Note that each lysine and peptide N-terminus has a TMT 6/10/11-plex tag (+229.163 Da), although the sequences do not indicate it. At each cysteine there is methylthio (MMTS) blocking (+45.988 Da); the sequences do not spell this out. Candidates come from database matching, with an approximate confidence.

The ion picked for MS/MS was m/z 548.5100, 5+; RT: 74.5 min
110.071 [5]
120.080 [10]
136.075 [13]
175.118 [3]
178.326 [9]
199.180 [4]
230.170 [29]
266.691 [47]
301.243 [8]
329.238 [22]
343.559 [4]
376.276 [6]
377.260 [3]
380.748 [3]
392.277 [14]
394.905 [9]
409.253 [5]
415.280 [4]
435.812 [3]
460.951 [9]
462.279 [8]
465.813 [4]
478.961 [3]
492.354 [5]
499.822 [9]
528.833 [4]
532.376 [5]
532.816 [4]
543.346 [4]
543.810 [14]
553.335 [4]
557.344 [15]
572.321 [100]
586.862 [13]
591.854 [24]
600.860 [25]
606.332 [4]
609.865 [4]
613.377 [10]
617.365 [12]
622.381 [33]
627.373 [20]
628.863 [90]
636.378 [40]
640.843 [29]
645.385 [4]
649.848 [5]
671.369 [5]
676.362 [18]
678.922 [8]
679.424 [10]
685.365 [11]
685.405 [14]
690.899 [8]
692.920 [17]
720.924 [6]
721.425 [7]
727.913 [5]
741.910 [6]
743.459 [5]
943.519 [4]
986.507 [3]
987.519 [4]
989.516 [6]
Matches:
#1 VPKFS(ph)GGSAIIGYYLDKR - secure
Chemical formula: C116[13C]12H204N26[15N]3O34P
Theoretical neutral mass: 2737.5177 Da
Precursor error: -1.5 ppm
Explained intensity: 68%
Bond coverage: 13 of 17
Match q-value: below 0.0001
Protein match: Myomesin 2 (Myom2, Q14BI5)
Residues: 733-750
Taxon: Mus musculus
Neutral mass: 2737.514 Da
Residues the ladder does not order: P2-K3, S5-G7, L15-D16
Fragment matches: 120.080 = immonium F | 136.075 = immonium Y | 175.118 = y1 | 230.170 = whole tag | 266.691 = y2(2+) | 301.243 = a1 | 329.238 = b1 | 380.748 = y4(2+) | 392.277 = b3(2+) | 462.279 = y5(2+) | 465.813 = b4(2+) | 528.833 = b6-H3PO4(2+) | 532.376 = y2 | 543.810 = y6(2+) | 557.344 = b7-H3PO4(2+) | 572.321 = y7(2+) | 600.860 = b8-H3PO4(2+) | 606.332 = b7(2+) | 628.863 = y8(2+) | 636.378 = b9-H3PO4(2+) | 640.843 = b8-H2O(2+) | 649.848 = b8(2+) | 676.362 = b9-H2O(2+) | 685.365 = b9(2+) | 685.405 = y9(2+) | 692.920 = b10-H3PO4(2+) | 720.924 = y10(2+) | 721.425 = y10(2+) isotope | 741.910 = b10(2+) | 743.459 = y4-NH3

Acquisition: Organism(s): Mus musculus. The sample: strain: C57BL/6J; material: quadriceps muscle; extract: TiO2 phosphopeptide enrichment (acetyl-lysine flow-through); sex: female; mixed groups: young, aged, aged + Corylin, pooled reference. Proteolysis was carried out with trypsin. Spectrometer: Orbitrap Fusion Lumos.